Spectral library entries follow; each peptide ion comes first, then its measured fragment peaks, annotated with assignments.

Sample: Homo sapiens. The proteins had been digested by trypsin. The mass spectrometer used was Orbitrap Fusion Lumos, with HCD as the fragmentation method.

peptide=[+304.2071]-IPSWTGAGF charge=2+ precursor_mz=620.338
120.081	116	imm. F
136.076	16	?
141.066	20	int. TG-H2O
159.077	63	int. TG
159.092	315	imm. W
166.086	199	y1
177.102	75	?
178.403	73	?
178.410	380	?
185.092	30	int. PS
186.087	28	int. GAG
187.087	31	?
223.108	270	y2
230.113	42	int. TGA
230.170	33	?
287.135	25	int. TGAG
294.145	39	y3
301.696	42	?
305.215	84	tag ion
327.145	19	?
333.156	63	y4-H2O
337.151	17	?
351.166	22	y4
353.161	35	int. PSW-H2O
371.171	33	int. PSW
377.725	63	?
380.738	26	?
385.730	52	?
386.238	21	?
390.304	173	a1
392.239	16	?
406.236	20	?
417.296	26	?
418.243	23	?
418.299	999	b1
434.204	24	y5-H2O
436.254	47	?
442.751	22	?
451.321	54	?
452.213	21	y5
454.209	24	?
455.760	99	?
464.765	163	?
564.404	35	?
574.389	34	a3
584.373	146	b3-H2O
599.043	39	?
600.275	20	int. PSWTGA
602.384	432	b3
671.405	30	?
742.442	297	?
760.461	87	?
770.451	31	b4-H2O
788.463	142	b4
799.463	26	?
871.500	23	b5-H2O
889.510	44	b5
929.724	16	?
946.531	59	b6
1017.568	24	b7
1074.589	17	b8
1078.649	18	?
1079.634	20	?
1084.659	28	?
Certainty: 99%